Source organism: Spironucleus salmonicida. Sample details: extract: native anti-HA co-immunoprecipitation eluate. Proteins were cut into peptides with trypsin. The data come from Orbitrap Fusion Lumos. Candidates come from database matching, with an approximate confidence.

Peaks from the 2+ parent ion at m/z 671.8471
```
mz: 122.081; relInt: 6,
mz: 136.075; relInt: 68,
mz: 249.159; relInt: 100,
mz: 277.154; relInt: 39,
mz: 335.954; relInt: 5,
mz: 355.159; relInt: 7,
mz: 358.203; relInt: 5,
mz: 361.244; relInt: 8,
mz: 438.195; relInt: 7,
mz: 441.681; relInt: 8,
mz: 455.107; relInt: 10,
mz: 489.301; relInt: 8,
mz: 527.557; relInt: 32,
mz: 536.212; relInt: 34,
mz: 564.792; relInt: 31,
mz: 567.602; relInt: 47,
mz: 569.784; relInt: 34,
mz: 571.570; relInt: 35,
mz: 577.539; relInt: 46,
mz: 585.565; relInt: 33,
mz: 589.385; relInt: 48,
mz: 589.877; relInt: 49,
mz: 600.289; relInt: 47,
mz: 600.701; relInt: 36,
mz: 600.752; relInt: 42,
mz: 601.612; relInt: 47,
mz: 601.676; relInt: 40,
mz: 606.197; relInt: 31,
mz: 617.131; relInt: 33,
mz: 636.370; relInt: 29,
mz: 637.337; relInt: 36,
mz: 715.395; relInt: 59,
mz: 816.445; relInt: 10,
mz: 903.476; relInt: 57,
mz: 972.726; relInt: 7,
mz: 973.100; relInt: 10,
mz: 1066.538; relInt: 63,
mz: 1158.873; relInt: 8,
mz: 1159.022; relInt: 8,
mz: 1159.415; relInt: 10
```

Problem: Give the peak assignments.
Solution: 361.244 -> y3 | 489.301 -> y4 | 715.395 -> y6 | 358.203 -> y6²⁺ | 816.445 -> y7 | 903.476 -> y8 | 1066.538 -> y9 | 277.154 -> b2 | 249.159 -> a2 | 355.159 -> int PEQ | 136.075 -> imm Y

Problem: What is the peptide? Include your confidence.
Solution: YLYSTPEQTIK, probability 0.99

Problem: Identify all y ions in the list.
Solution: y3, y4, y6, y7, y8 and y9.